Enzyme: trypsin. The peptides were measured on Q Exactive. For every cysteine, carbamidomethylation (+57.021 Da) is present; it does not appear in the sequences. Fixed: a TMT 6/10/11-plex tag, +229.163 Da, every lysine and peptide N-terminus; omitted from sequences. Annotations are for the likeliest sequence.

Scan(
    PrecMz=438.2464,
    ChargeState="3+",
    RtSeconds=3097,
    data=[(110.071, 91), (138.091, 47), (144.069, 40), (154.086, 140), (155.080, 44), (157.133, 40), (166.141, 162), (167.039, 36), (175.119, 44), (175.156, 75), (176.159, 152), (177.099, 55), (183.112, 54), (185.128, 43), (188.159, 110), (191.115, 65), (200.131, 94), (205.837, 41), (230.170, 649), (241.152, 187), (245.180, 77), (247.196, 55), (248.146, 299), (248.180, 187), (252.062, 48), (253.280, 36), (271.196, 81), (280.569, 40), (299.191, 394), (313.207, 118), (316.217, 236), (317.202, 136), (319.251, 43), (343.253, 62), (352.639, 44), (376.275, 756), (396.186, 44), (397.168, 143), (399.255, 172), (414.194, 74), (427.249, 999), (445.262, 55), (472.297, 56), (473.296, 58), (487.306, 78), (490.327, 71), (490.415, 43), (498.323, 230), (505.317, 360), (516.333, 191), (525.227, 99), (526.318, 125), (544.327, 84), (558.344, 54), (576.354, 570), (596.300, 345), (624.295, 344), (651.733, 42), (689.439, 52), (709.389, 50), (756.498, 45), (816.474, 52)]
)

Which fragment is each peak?
376.275 -> y_1 +K; 505.317 -> y_2 +E; 576.354 -> y_3 +A; 689.439 -> y_4 +I; 397.168 -> b_1 +S[Phospho]; 525.227 -> b_2 +Q; 624.295 -> b_3 +V; 487.306 -> y_2-H2O; 558.344 -> y_3-H2O; 427.249 -> b_2-H3PO4; 526.318 -> b_3-H3PO4; 596.300 -> a_3; 157.133 -> int. IA-CO; 185.128 -> int. IA; 230.170 -> intact tag

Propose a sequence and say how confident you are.
S[Phospho]QVIAEK
Match confidence: secure, 99%

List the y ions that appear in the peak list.
y1, y2, y3 and y4.